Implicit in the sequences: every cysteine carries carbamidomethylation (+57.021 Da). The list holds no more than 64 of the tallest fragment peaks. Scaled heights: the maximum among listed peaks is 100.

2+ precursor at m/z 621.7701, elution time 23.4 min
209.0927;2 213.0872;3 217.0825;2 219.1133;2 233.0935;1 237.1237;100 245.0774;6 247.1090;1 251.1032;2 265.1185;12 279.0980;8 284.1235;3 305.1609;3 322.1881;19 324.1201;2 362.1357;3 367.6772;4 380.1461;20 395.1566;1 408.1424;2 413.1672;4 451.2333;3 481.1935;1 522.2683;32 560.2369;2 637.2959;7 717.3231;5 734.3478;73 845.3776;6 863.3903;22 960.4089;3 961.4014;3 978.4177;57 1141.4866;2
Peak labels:
213.0872	int(PD)
217.0825	int(DE-CO)
237.1237	a2
245.0774	int(DE)
247.1090	b2-H2O
251.1032	int(YD-CO)
265.1185	b2
279.0980	int(YD)
284.1235	int(PDA)
305.1609	y2-NH3
322.1881	y2
362.1357	b3-H2O
367.6772	y6++
380.1461	b3
408.1424	int(YDE)
413.1672	int(EPDA)
451.2333	y3
522.2683	y4
560.2369	int(PDAEF)
637.2959	y5
717.3231	y6-NH3
734.3478	y6
845.3776	y7-H2O
863.3903	y7
960.4089	y8-H2O
978.4177	y8
1141.4866	y9
Shortlist:
  TYDEPDAEFR: 0.99
PTMs: none
Calculated monoisotopic mass: 1241.5200 Da
Intensity explained: 97%
Bond coverage: 8 of 9
Observed mass: 1241.526 Da
Stretches of unproven order: F9-R10

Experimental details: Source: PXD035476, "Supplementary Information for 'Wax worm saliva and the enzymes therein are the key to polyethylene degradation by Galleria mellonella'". Sample: Galleria mellonella. Conditions of this sample: material: saliva; time: larva; medium: beeswax. Protease: trypsin. For these measurements the instrument was Q Exactive HF.